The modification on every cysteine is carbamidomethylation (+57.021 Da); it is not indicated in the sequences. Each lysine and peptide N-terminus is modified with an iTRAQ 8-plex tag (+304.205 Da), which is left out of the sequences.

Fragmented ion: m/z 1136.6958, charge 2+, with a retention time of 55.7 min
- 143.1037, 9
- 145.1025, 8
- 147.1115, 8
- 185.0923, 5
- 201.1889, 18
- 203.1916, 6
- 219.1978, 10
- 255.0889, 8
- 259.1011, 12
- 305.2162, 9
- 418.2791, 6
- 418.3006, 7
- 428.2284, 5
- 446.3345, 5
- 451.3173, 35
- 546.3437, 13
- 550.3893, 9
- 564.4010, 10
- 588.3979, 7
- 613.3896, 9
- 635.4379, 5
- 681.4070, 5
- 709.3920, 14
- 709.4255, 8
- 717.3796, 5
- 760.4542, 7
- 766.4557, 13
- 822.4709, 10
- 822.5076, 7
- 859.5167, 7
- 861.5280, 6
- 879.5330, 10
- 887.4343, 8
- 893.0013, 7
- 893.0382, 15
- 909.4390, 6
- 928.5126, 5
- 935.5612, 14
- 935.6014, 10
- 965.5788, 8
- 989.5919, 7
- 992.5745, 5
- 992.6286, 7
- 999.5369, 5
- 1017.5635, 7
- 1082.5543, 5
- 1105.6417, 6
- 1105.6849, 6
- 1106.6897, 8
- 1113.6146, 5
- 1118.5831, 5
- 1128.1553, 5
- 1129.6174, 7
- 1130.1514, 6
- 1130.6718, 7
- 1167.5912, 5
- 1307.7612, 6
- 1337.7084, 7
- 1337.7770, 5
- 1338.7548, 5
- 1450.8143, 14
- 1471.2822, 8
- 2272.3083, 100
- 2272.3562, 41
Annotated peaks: 418.3006 b1 | 451.3173 y1 | 564.4010 y2 | 635.4379 y3 | 709.4255 b3 | 822.5076 b4 | 861.5280 y6-17 | 935.6014 b5 | 965.5788 y7 | 1105.6849 b7 | 1128.1553 parent-17^2+ | 1307.7612 b9 | 1337.7770 y11 | 1450.8143 y12 | 2272.3562 parent
Likeliest peptide: LQYLLGISDSTAAALK
Match confidence: almost certain
Modified residues: only the fixed ones
Elemental formula: C89[13C]14H174N24[15N]2O30
Monoisotopic mass: 2271.3300 Da
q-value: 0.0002
Neutral mass: 2271.377 Da

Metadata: Sample organism: Arachis hypogaea. Digestion of the proteins employed trypsin. The spectra were recorded on TripleTOF 5600.